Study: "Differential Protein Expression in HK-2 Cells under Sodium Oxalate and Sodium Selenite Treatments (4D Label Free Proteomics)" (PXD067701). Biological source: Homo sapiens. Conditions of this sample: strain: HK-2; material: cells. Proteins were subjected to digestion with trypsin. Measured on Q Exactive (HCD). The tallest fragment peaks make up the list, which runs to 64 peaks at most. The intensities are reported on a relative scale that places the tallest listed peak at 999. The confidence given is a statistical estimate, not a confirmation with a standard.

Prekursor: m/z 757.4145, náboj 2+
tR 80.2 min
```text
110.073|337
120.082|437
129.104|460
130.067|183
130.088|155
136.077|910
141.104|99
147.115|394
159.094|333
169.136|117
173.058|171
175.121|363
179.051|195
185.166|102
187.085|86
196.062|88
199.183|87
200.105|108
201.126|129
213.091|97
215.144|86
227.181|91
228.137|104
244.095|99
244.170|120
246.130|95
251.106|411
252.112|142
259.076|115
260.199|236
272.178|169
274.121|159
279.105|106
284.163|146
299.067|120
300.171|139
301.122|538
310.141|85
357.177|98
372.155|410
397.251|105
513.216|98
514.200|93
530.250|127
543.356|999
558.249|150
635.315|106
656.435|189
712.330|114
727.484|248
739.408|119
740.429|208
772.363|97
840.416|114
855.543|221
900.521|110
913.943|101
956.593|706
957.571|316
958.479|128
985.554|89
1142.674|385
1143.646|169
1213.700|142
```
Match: GDQAWTQALPSVIK
Confidence: almost certain
Also possible: none
Modifications: none
Elemental formula: C68H108N18O21
Monoisotopic mass: 1512.7936 Da
Mass error: +13.7 ppm
Matched intensity: 43%
Bonds covered: 10 of 13
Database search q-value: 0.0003
From protein: D-glutamate cyclase, mitochondrial (DGLUCY, Q7Z3D6)
Location: 554-567
Precursor neutral mass: 1512.814 Da
Peptide ends: one end was not made by the enzyme
Residues the ladder does not order: G1-D2, P10-V12
Ion assignments:
129.104	y1-H2O+
130.088	y1-NH3+
147.115	y1+
159.094	imm(W)
173.058	b2+
260.199	y2+
284.163	internal-PSV
301.122	b3+
372.155	b4+
397.251	internal-LPSV
543.356	y5+
656.435	y6+
727.484	y7+
855.543	y8+
956.593	y9+
1142.674	y10+
1213.700	y11+